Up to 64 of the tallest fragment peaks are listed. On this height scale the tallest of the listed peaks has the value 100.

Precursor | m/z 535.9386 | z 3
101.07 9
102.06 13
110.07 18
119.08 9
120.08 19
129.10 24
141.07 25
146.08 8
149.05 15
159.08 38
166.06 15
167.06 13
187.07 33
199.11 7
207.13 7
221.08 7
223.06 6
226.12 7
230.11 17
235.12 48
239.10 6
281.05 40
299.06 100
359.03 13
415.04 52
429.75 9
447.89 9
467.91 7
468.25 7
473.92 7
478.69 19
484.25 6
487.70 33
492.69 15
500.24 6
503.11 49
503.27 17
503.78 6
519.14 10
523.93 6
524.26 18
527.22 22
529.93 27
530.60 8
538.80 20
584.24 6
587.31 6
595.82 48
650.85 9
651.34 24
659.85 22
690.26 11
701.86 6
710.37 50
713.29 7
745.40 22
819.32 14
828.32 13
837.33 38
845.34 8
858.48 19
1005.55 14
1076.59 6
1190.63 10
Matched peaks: 745.40 (y6+); 858.48 (y7+ +L); 429.75 (y7++); 1005.55 (y8+ +F); 503.27 (y8++); 1076.59 (y9+ +A); 538.80 (y9++); 1190.63 (y10+ +N); 595.82 (y10++); 659.85 (y11++ +Q); 710.37 (y12++ +T); 473.92 (y12+++); 187.07 (b2+ +GE); 587.31 (y10-NH3++); 650.85 (y11-H2O++); 651.34 (y11-NH3++); 701.86 (y12-NH3++); 159.08 (a2+); 529.93 (prec-H2O+++); 101.07 (imm. Q); 102.06 (imm. E); 120.08 (imm. F)
Best candidate: GETQNAFLNERKQA (99%)
Mods: none
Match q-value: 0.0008
From protein: Secretogranin-1 (CHGB, P05060)
Protein positions: 192-205
Observed mass: 1604.794 Da

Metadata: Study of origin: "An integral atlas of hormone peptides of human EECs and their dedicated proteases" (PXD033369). organism=Homo sapiens. Experimental condition: genotype: wild type. Peptides analyzed as is, no protease digest. Instrument: Orbitrap Exploris 480.